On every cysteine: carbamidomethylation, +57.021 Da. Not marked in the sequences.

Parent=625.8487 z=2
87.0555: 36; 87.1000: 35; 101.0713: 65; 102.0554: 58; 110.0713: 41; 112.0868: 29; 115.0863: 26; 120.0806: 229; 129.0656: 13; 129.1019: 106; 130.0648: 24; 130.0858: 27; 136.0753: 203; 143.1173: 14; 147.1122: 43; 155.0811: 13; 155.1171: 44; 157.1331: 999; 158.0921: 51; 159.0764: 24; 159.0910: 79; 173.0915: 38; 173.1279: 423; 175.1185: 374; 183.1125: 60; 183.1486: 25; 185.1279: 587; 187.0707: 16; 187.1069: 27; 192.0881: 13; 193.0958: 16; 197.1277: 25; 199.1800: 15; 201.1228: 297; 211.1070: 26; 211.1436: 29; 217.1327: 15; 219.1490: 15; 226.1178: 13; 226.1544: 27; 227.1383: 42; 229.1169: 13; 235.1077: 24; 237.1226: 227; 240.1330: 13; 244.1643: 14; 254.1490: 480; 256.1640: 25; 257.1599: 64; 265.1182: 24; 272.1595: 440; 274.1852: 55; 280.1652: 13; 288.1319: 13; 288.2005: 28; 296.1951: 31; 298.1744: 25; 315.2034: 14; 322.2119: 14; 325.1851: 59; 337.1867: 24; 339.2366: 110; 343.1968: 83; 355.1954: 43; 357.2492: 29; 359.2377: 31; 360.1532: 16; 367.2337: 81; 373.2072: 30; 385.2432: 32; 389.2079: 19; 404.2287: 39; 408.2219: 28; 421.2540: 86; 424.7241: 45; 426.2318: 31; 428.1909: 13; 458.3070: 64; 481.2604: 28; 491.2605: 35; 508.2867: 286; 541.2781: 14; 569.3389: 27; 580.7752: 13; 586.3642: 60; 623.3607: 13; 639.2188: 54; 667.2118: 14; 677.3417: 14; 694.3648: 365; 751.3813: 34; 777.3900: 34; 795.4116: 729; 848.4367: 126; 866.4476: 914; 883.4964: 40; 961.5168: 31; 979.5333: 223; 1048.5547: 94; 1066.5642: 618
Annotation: 112.0868 = imm R-NH3; 120.0806 = imm F; 155.0811 = AT-H2O internal; 157.1331 = a(2); 158.0921 = y(1)-NH3; 159.0910 = imm W; 173.0915 = AT internal; 173.1279 = LS-CO internal; 175.1185 = y(1); 183.1125 = LS-H2O internal; 185.1279 = b(2); 201.1228 = LS internal; 235.1077 = SF internal; 244.1643 = a(3); 254.1490 = b(3)-H2O; 257.1599 = y(2)-NH3; 272.1595 = b(3); 274.1852 = y(2); 288.1319 = TW internal; 357.2492 = a(4); 367.2337 = b(4)-H2O; 373.2072 = SLAT internal; 385.2432 = b(4); 389.2079 = y(6)-H2O²⁺; 404.2287 = y(3)-NH3; 421.2540 = y(3); 424.7241 = y(7)-H2O²⁺; 481.2604 = y(8)-H2O²⁺; 491.2605 = y(4)-NH3; 508.2867 = y(4); 677.3417 = y(5)-NH3; 694.3648 = y(5); 795.4116 = y(6); 848.4367 = y(7)-H2O; 866.4476 = y(7); 961.5168 = y(8)-H2O; 979.5333 = y(8); 1048.5547 = y(9)-H2O; 1066.5642 = y(9)
Candidates:
1. ALSLATWSFVR (prob. 99%)
Modifications: none
Molecular formula: C59H91N15O15
Theoretical neutral mass: 1249.6819 Da
Share of listed intensity explained: 78%
Cleavages seen: 9 of 10
Order taken from the database: A1-L2

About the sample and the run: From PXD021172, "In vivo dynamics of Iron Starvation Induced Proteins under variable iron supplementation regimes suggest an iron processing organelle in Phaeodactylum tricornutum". Biological source: Phaeodactylum tricornutum. Sample details: material: cells. The digesting enzyme was trypsin. Spectrometer: Q Exactive Plus.